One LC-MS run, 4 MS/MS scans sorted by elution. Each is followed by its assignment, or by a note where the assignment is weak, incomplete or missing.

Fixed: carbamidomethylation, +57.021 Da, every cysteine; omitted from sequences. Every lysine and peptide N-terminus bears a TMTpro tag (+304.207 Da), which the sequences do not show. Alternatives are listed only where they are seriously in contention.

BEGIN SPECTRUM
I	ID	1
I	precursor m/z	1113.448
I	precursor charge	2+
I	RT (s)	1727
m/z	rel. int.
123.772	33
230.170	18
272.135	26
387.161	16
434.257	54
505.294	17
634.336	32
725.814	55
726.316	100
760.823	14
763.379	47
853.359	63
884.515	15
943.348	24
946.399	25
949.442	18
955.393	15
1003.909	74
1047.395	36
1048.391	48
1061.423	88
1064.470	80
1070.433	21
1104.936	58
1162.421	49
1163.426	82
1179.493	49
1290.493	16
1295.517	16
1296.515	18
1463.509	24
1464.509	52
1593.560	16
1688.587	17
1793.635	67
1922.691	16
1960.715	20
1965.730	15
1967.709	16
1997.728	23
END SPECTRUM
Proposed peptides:
1. EAEEGEDDRDS[Dehydrated]ANGEDDS (25%)
2. EAEEGEDDRDSANGEDDS[Dehydrated] (15%)
3. another sequence or form (60%)
Assigned peaks (first sequence): {"1047.395": "y10", "1162.421": "y11", "1463.509": "y14", "434.257": "b1", "505.294": "b2", "634.336": "b3", "763.379": "b4", "949.442": "b6", "1064.470": "b7", "1179.493": "b8", "725.814": "b10²⁺", "1104.936": "precursor-NH3²⁺", "387.161": "int DDR"}

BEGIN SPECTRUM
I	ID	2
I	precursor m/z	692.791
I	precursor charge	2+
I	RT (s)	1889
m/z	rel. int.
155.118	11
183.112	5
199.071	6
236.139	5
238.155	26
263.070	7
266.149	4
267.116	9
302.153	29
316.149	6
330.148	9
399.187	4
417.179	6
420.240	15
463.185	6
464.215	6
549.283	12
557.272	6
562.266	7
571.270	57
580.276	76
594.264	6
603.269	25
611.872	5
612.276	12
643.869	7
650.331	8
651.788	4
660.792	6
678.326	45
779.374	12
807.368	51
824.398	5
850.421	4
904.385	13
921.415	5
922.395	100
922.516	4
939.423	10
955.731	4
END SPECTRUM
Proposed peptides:
1. DEEEDM[Oxidation]S[Dehydrated]LD (85%)
2. another sequence or form (15%)
Assigned peaks: {"316.149": "y3", "463.185": "y4", "420.240": "b1", "549.283": "b2", "678.326": "b3", "807.368": "b4", "922.395": "b5", "399.187": "y4-CH4SO", "904.385": "b5-H2O", "650.331": "a3", "779.374": "a4", "660.792": "precursor-CH4SO²⁺", "155.118": "int S[Dehydrated]L-CO", "183.112": "int S[Dehydrated]L", "263.070": "int DM[Oxidation]", "330.148": "int M[Oxidation]S[Dehydrated]L"}

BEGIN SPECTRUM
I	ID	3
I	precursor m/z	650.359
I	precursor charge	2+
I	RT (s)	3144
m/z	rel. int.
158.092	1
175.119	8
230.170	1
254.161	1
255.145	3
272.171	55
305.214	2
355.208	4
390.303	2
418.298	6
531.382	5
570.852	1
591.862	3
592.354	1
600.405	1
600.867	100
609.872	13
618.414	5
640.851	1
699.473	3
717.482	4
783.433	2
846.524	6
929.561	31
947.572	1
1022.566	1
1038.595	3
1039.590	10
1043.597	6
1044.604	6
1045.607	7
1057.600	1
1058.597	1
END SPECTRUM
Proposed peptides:
1. LLSVET[Phospho]PR as its M+1 isotope (99%)
Assigned peaks: {"175.119": "y1", "272.171": "y2", "418.298": "b1", "531.382": "b2", "618.414": "b3", "717.482": "b4", "846.524": "b5", "158.092": "y1-NH3", "254.161": "y2-H2O", "255.145": "y2-NH3", "355.208": "y3-H3PO4", "783.433": "y7-H3PO4", "600.405": "b3-H2O", "699.473": "b4-H2O", "929.561": "b6-H3PO4", "390.303": "a1", "600.867": "precursor-H3PO4²⁺", "640.851": "precursor-H2O²⁺", "305.214": "intact tag"}

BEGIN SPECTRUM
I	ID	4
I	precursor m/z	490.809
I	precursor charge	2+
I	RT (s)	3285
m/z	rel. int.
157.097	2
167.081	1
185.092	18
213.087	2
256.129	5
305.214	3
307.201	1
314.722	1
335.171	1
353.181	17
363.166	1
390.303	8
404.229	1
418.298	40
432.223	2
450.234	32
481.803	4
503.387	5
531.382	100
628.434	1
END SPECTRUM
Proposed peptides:
1. LLPPAS[Dehydrated]P (30%)
2. LIPPAS[Dehydrated]P (30%)
3. ILPPAS[Dehydrated]P (30%)
Assigned peaks (first sequence): {"185.092": "y2", "256.129": "y3", "353.181": "y4", "450.234": "y5", "418.298": "b1", "531.382": "b2", "628.434": "b3", "167.081": "y2-H2O", "335.171": "y4-H2O", "432.223": "y5-H2O", "390.303": "a1", "503.387": "a2", "481.803": "precursor-H2O²⁺", "305.214": "intact tag"}

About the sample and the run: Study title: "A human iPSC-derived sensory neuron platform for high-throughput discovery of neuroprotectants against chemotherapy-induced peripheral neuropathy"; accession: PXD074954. Species of origin: Homo sapiens. The sample: run type: fraction series; extract: Fe-NTA phosphopeptide enrichment; fraction: 3. Proteins were digested with trypsin. Run on Orbitrap Ascend, fragmented with HCD.